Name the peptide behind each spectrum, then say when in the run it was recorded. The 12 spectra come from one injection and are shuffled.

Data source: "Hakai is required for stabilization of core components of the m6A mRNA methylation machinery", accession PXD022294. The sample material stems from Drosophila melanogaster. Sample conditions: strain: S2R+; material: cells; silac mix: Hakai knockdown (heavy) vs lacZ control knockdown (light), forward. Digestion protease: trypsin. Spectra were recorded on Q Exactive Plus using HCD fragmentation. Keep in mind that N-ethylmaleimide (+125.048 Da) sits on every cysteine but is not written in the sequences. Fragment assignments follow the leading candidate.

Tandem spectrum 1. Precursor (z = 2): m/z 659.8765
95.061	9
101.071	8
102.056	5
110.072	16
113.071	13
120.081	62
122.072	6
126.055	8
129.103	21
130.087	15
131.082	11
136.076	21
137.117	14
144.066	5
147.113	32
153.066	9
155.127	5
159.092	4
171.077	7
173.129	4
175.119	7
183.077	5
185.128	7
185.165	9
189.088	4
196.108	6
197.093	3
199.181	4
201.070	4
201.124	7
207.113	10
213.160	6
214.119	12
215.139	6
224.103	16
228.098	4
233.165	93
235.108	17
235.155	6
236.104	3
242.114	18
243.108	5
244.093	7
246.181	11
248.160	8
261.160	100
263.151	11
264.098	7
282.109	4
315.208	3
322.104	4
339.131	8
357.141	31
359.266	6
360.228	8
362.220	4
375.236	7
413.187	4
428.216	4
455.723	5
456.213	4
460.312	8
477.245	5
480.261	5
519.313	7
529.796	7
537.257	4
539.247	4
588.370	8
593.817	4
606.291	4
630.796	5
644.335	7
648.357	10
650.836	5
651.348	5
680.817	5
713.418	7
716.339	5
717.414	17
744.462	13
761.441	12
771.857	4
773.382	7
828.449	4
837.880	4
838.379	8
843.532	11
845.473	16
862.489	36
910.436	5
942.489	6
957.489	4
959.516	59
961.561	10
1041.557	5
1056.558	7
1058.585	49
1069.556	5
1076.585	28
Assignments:
ion	m/z
y1 +K	147.113
y2 +V	246.181
y3 +L	359.266
y4 +T	460.312
y5 +Q	588.370
y6 +E	717.414
y7 +Q	845.473
y8 +N	959.516
y8++	480.261
y9 +V	1058.585
y9++	529.796
b2 +FL	261.160
b3 +V	360.228
y1-H2O	129.103
y1-NH3	130.087
y7-NH3	828.449
y8-NH3	942.489
y9-NH3	1041.557
a2	233.165
int. LV-CO	185.165
int. LV	213.160
int. VN	214.119
int. TL	215.139
int. NQ	243.108
imm(Q)	101.071
imm(E)	102.056
imm(F)	120.081
Possible sequences:
- FLVNQEQTLVK - 99%
RT (min): 79.7

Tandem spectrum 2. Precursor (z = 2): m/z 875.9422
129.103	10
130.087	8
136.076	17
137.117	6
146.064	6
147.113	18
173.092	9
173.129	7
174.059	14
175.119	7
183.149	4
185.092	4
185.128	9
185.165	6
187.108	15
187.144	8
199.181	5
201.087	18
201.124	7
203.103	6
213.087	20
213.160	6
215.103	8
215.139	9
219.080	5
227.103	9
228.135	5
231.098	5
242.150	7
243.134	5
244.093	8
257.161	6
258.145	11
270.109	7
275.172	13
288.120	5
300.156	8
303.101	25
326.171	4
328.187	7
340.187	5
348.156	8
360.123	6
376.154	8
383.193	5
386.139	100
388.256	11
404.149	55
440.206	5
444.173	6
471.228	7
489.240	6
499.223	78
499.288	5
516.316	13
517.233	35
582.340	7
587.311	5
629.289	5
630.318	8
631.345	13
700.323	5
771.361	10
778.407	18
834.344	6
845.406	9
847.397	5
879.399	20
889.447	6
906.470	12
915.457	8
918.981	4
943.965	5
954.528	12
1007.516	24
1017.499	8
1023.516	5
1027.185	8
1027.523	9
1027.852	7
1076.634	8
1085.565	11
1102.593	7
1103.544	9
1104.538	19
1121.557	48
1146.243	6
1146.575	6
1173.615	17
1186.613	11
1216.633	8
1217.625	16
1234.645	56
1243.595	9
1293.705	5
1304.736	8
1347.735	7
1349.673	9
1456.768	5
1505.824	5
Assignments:
ion	m/z
y1 +K	147.113
y2 +Q	275.172
y3 +L	388.256
y4 +Q	516.316
y5 +D	631.345
y6 +F	778.407
y7 +Q	906.470
y8 +T	1007.516
y9 +N	1121.557
y10 +L	1234.645
y11 +I	1347.735
b1 +(ac)-M	174.059
b2 +E	303.101
b3 +T	404.149
b4 +I	517.233
b5 +L	630.318
b7 +NT	845.406
y1-H2O	129.103
y1-NH3	130.087
y2-H2O	257.161
y2-NH3	258.145
y4-NH3	499.288
y7-NH3	889.447
y9-H2O	1103.544
y9-NH3	1104.538
y10-H2O	1216.633
y10-NH3	1217.625
b3-H2O	386.139
b4-H2O	499.223
a1	146.064
a3	376.154
a4	489.240
int. TI-CO	187.144
int. ET-CO	203.103
int. ET-H2O	213.087
int. TI	215.139
int. LN	228.135
int. ET	231.098
int. QL	242.150
int. DQ	244.093
Possible sequences:
- (ac)-METILNTQFDQLQK - 99%
RT (min): 151.6

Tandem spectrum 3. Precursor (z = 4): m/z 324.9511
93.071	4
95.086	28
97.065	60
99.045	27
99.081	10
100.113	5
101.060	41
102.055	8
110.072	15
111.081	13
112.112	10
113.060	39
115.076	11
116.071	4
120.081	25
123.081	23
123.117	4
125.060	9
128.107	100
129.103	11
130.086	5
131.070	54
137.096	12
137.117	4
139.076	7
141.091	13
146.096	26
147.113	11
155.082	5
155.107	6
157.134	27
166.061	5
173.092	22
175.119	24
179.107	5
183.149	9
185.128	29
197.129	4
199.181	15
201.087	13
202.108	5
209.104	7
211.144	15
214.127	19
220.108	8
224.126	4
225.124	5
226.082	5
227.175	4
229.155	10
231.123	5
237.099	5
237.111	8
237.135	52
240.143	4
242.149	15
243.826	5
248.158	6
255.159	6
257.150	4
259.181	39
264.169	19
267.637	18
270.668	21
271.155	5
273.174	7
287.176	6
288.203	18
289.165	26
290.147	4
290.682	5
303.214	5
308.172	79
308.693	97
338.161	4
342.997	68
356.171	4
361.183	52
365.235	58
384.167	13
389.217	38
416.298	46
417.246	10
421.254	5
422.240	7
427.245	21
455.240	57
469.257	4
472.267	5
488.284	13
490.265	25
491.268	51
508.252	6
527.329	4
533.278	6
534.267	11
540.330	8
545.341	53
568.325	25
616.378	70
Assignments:
ion	m/z
y1 +K	147.113
y2 +R	303.214
y3 +L	416.298
y4 +E	545.341
y4++	273.174
y5 +A	616.378
y5++	308.693
y6++ +I	365.235
y6+++	243.826
y8++++ +FI	248.158
b2 +VH	237.135
b3 +A	308.172
b4 +F	455.240
b5 +I	568.325
y1-H2O	129.103
y1-NH3	130.086
y4-H2O	527.329
y4-H2O++	264.169
a4	427.245
a5	540.330
int. HAF	356.171
int. HAFI	469.257
imm(E)	102.055
imm(H)	110.072
imm(F)	120.081
Possible sequences:
- VHAFIIAELRK - 99%
RT (min): 70.2

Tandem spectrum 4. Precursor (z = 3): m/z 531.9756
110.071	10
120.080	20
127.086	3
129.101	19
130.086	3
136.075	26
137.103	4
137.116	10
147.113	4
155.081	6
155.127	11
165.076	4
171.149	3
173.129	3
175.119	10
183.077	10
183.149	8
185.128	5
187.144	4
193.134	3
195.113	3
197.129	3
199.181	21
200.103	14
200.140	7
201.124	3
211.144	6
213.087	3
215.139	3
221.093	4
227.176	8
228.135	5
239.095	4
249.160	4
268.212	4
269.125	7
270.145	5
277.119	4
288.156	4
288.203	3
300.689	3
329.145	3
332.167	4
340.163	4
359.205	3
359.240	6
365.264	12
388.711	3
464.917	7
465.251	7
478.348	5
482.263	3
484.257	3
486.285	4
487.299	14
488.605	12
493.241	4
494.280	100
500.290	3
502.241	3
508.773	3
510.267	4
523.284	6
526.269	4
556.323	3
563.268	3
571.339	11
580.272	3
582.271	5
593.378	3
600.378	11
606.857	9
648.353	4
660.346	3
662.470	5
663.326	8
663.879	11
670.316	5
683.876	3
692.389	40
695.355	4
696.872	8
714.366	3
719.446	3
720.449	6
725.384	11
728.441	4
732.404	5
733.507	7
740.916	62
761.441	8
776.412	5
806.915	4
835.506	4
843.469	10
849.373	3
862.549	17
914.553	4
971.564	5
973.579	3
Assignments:
ion	m/z
y1 +R	175.119
y2 +L	288.203
y3 +A	359.240
y4 +Q	487.299
y5 +I	600.378
y6 +Q	728.441
y7 +D	843.469
y8 +K	971.564
y8++	486.285
y10++ +GL	571.339
y11++ +A	606.857
y12++ +N	663.879
y13++ +G	692.389
y14++ +P	740.916
y14+++	494.280
b2 +IP	211.144
b6	510.267
y13-NH3++	683.876
y14-NH3++	732.404
b2-H2O	193.134
b6-NH3	493.241
a2	183.149
int. PGN	269.125
int. PGNA	340.163
Possible sequences:
- IPGNAGLKDQIQALR - 99%
RT (min): 75.3

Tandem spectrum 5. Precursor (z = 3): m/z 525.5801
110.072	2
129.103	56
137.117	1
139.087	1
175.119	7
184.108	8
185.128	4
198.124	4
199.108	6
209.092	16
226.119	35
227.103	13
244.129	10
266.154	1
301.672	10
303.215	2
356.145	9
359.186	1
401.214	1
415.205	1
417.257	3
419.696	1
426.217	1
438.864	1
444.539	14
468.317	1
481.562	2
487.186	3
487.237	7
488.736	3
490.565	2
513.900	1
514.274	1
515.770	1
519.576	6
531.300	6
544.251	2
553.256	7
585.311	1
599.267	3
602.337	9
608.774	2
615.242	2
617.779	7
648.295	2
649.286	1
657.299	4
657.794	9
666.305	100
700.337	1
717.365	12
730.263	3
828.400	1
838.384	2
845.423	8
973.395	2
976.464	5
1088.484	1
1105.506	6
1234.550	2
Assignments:
ion	m/z
y1 +R	175.119
y2 +K	303.215
y3 +N	417.257
y4 +N	531.300
y4++	266.154
y5 +A	602.337
y5++	301.672
y6 +D	717.365
y6++	359.186
y7 +Q	845.423
y8 +M	976.464
y8++	488.736
y9 +E	1105.506
y9++	553.256
y10 +E	1234.550
y10++	617.779
y11++ +P	666.305
y11+++	444.539
y12+++ +K	487.237
b2 +DK	244.129
b5 +PEE	599.267
b8 +MQD	973.395
y4-NH3	514.274
y5-NH3	585.311
y6-NH3	700.337
y7-NH3	828.400
y9-NH3	1088.484
y9-H2O++	544.251
y10-H2O++	608.774
y11-H2O++	657.299
y11-NH3++	657.794
b2-H2O	226.119
b2-NH3	227.103
p-H2O+++	519.576
int. PEE	356.145
int. PEEM	487.186
int. PEEMQ	615.242
Possible sequences:
- DKPEEMQDANNKR - 99%
RT (min): 13.1

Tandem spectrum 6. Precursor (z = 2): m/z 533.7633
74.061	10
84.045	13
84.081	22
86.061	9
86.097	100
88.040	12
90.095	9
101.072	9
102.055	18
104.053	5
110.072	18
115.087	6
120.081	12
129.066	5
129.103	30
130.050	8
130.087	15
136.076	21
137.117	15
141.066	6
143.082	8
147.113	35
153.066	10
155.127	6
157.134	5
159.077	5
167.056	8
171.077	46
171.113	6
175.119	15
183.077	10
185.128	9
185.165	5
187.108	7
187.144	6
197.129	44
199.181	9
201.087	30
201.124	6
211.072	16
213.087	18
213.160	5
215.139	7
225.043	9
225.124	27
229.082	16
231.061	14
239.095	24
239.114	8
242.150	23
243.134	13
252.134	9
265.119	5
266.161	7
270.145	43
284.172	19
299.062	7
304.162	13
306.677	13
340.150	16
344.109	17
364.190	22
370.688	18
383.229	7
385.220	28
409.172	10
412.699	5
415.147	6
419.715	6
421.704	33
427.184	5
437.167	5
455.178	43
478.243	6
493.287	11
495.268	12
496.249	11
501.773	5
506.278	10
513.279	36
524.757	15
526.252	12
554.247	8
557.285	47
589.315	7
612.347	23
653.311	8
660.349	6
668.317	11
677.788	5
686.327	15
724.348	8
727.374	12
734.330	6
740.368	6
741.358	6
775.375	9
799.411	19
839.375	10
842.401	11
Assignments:
ion	m/z
y1 +K	147.113
y2 +H	284.172
y3 +T	385.220
y4 +Q	513.279
y5 +V	612.347
y5++	306.677
y6 +D	727.374
y6++	364.190
y7 +D	842.401
y7++	421.704
y8++ +L	478.243
b2 +(pyro)-QL	225.124
b3 +D	340.150
b4 +D	455.178
b5 +V	554.247
y1-H2O	129.103
y1-NH3	130.087
y2-H2O	266.161
y4-H2O	495.268
y4-NH3	496.249
y7-H2O++	412.699
b4-H2O	437.167
a1	84.045
a2	197.129
a4	427.184
a5	526.252
p-H2O++	524.757
imm(T)	74.061
imm(K-NH3)	84.081
imm(L/I)	86.097
imm(D)	88.040
imm(Q)	101.072
imm(H)	110.072
Possible sequences:
- (pyro)-QLDDVQTHK - 99%
RT (min): 39.5

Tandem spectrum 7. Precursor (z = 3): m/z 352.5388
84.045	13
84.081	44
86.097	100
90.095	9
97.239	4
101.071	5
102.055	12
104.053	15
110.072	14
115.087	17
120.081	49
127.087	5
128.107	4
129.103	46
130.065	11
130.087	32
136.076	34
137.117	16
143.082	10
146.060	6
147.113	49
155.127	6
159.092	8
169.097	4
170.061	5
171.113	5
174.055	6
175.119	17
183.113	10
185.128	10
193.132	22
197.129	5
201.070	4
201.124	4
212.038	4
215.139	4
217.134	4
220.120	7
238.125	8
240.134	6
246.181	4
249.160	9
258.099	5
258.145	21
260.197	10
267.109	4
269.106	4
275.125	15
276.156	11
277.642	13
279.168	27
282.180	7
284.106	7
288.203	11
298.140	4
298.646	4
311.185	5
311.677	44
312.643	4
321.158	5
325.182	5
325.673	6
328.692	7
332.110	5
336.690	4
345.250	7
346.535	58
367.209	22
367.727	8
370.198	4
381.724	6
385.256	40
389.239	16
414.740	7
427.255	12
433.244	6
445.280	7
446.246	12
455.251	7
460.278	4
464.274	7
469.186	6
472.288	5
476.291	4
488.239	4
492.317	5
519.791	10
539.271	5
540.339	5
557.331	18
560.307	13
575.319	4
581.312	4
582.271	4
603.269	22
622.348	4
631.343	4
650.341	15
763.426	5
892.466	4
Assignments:
ion	m/z
y1 +K	147.113
y2 +E	276.156
y3 +L	389.239
y4 +W	575.319
y5++ +P	336.690
y6++ +R	414.740
y7++ +V	464.274
b7++	455.251
y1-H2O	129.103
y1-NH3	130.087
y2-H2O	258.145
b3-NH3	367.209
b5-NH3	650.341
b5-H2O++	325.182
b5-NH3++	325.673
b6-NH3	763.426
b6-H2O++	381.724
b7-NH3	892.466
b7-H2O++	446.246
a1	101.071
p-H2O+++	346.535
imm(E-H2O)	84.045
imm(K-NH3)	84.081
imm(L/I)	86.097
imm(E)	102.055
imm(W)	159.092
Possible sequences:
- QVRPWLEK - 99%
RT (min): 42.0

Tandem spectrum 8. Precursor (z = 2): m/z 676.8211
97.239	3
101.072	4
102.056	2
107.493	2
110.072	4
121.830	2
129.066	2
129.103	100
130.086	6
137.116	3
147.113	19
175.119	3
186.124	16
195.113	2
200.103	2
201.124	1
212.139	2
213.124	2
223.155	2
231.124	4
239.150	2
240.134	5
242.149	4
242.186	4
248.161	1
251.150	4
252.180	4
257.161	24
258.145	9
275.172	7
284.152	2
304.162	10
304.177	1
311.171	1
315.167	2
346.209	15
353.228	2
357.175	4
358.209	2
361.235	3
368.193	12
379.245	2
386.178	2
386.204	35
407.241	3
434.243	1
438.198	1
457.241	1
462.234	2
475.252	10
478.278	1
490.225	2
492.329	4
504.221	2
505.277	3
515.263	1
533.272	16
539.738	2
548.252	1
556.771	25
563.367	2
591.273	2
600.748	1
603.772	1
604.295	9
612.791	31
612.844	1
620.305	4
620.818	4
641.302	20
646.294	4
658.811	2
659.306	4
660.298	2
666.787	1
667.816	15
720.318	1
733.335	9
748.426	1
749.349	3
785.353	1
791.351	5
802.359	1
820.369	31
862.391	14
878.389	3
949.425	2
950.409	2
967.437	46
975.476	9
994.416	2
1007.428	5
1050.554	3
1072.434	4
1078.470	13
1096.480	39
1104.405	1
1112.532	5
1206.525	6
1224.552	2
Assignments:
ion	m/z
y1 +K	147.113
y2 +Q	275.172
y3 +A	346.209
y4 +E	475.252
y5 +E	604.295
y6 +E	733.335
y7 +S	820.369
y8 +F	967.437
y9 +E	1096.480
y10++ +K	612.791
y11++ +G	641.302
b2 +AG	129.066
b3 +K	257.161
b4 +E	386.204
b5 +F	533.272
b6 +S	620.305
b7 +E	749.349
b8 +E	878.389
b9 +E	1007.428
b9++	504.221
b10 +A	1078.470
b10++	539.738
b11 +Q	1206.525
b11++	603.772
y1-H2O	129.103
y1-NH3	130.086
y2-NH3	258.145
y4-H2O	457.241
y7-H2O	802.359
y8-H2O	949.425
y8-NH3	950.409
b3-H2O	239.150
b3-NH3	240.134
b4-H2O	368.193
b5-H2O	515.263
a2	101.072
a4	358.209
a5	505.277
p-H2O++	667.816
int. GK	186.124
int. AQ	200.103
int. GKE	315.167
int. GKEF	462.234
imm(E)	102.056
Possible sequences:
- AGKEFSEEEAQK - 99%
Probably mixed in: IKHLAAEATDER (2+, m/z 677.36): y1 175.119, b2 242.186, y2 304.162, b3 379.245, b4 492.329, b5 563.367, y5 591.273, y6 720.318, y7 791.351, y8 862.391, y9 975.476, b10 1050.554, y10 1112.532
RT (min): 19.0

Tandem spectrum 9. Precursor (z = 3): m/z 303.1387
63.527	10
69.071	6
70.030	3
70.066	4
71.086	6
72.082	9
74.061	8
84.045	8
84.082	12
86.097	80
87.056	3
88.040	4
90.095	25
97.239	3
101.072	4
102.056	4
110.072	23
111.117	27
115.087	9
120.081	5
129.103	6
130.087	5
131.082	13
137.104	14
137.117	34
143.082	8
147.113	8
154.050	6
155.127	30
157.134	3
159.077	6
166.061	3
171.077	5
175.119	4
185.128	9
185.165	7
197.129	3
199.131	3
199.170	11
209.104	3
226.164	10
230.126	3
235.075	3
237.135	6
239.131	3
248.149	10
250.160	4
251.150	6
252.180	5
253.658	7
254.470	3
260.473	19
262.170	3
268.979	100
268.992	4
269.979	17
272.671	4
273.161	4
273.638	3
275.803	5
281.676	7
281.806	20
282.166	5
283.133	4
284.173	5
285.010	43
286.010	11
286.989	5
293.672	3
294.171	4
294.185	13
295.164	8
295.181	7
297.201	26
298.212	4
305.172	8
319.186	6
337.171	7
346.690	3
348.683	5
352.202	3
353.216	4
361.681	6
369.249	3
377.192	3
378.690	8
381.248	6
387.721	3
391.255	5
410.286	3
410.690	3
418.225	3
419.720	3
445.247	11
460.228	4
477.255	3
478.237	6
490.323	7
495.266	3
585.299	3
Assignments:
ion	m/z
y1 +K	147.113
y1++	74.061
y2 +H	284.173
y3++ +L	199.131
y5++ +M(ox)E	337.171
y6++ +M(ox)	410.690
b2 +SM(ox)	235.075
y1-H2O	129.103
y1-NH3	130.087
y5-CH4SO++	305.172
y6-CH4SO++	378.690
b2-CH4SO	171.077
p-CH4SO+++	281.806
imm(E-H2O)	84.045
imm(K-NH3)	84.082
imm(L/I)	86.097
imm(E)	102.056
imm(H)	110.072
Possible sequences:
- SM(ox)M(ox)ELHK - 95%
RT (min): 9.0

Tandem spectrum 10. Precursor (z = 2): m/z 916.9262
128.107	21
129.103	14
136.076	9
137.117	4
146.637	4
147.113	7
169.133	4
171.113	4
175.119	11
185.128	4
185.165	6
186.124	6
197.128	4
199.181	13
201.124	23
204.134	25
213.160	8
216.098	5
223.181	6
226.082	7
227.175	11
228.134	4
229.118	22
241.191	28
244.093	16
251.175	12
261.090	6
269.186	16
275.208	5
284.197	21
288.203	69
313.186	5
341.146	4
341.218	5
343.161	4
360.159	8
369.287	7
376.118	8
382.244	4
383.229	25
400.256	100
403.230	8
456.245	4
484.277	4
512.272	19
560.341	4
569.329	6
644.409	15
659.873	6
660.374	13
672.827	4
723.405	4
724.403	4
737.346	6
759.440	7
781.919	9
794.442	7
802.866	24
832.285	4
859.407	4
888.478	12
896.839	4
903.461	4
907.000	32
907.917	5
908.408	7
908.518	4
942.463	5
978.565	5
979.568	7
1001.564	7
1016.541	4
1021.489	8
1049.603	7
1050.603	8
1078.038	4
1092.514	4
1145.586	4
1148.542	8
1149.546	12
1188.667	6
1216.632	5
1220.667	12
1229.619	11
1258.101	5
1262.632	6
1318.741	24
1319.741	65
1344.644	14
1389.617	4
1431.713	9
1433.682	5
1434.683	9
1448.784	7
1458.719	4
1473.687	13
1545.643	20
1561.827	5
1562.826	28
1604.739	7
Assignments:
ion	m/z
y1 +R	175.119
y2 +L	288.203
y3 +D	403.230
y5 +KL	644.409
y6 +D	759.440
y7 +E	888.478
y8 +I	1001.564
y9 +C	1229.619
y10 +D	1344.644
y10++	672.827
y11 +E	1473.687
y11++	737.346
y12 +M	1604.739
y12++	802.866
y13++ +I	859.407
b2 +DI	229.118
b3 +M	360.159
b6 +EDC	832.285
b12	1545.643
a2	201.124
p-H2O++	907.917
p-NH3++	908.408
int. MED	376.118
Possible sequences:
- DIMEDCIEDKLDLR - 99%
RT (min): 135.2

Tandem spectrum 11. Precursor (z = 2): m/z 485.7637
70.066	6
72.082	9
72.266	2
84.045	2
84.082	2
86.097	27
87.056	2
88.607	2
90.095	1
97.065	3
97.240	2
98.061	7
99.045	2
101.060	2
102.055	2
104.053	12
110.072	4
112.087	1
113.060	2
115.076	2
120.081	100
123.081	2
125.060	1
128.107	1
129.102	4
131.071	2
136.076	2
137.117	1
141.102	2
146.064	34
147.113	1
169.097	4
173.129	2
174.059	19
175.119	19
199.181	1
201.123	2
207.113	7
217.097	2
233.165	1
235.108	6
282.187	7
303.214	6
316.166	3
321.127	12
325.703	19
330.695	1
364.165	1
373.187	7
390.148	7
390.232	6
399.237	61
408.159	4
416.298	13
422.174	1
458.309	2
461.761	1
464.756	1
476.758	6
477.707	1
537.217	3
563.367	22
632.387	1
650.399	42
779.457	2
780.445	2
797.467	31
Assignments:
ion	m/z
y1 +R	175.119
y2 +K	303.214
y3 +L	416.298
y4 +F	563.367
y4++	282.187
y5 +S	650.399
y5++	325.703
y6 +F	797.467
y6++	399.237
b1 +(ac)-M	174.059
b2 +F	321.127
b3 +S	408.159
y5-H2O	632.387
y6-H2O	779.457
y6-NH3	780.445
y6-H2O++	390.232
b3-H2O	390.148
b4-H2O	537.217
a1	146.064
p-H2O++	476.758
int. FS-CO	207.113
int. FS-H2O	217.097
int. FS	235.108
imm(K-NH3)	84.082
imm(L/I)	86.097
imm(M)	104.053
imm(R-NH3)	112.087
imm(F)	120.081
Possible sequences:
- (ac)-MFSFLKR - 99%
RT (min): 125.4

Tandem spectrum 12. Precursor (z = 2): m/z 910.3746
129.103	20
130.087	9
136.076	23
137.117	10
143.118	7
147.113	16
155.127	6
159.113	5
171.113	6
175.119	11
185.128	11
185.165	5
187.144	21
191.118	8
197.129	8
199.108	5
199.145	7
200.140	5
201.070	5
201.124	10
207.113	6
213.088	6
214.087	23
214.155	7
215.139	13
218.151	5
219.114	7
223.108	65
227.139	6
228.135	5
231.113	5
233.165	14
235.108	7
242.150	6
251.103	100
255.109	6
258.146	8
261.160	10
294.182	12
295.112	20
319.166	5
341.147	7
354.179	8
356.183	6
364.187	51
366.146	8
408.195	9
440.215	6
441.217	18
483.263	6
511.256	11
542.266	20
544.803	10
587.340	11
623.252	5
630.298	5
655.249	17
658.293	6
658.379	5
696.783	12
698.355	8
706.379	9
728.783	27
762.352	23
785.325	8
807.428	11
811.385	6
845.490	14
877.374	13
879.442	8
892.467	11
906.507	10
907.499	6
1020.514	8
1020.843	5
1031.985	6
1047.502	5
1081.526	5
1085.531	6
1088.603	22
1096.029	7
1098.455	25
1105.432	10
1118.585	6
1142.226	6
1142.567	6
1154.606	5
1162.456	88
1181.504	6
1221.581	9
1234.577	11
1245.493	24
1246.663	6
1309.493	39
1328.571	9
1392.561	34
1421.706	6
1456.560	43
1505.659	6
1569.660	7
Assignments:
ion	m/z
y1 +K	147.113
y2 +F	294.182
y3 +M(ox)	441.217
y4 +T	542.266
y6 +GY	762.352
y7 +D	877.374
y8 +C	1105.432
y9 +G	1162.456
y10 +M(ox)	1309.493
y10++	655.249
y11 +F	1456.560
y11++	728.783
y12++ +I	785.325
b2 +SY	251.103
b3 +I	364.187
b4 +F	511.256
b5 +M(ox)	658.293
y1-H2O	129.103
y1-NH3	130.087
y6-CH4SO	698.355
y9-CH4SO	1098.455
y10-CH4SO	1245.493
y10-CH4SO++	623.252
y11-CH4SO	1392.561
y11-CH4SO++	696.783
a2	223.108
a4	483.263
a5	630.298
int. IF-CO	233.165
int. IF	261.160
int. FM(ox)	295.112
int. IFM(ox)	408.195
imm(Y)	136.076
Possible sequences:
- SYIFM(ox)GCDGYTM(ox)FK - 99%
RT (min): 119.6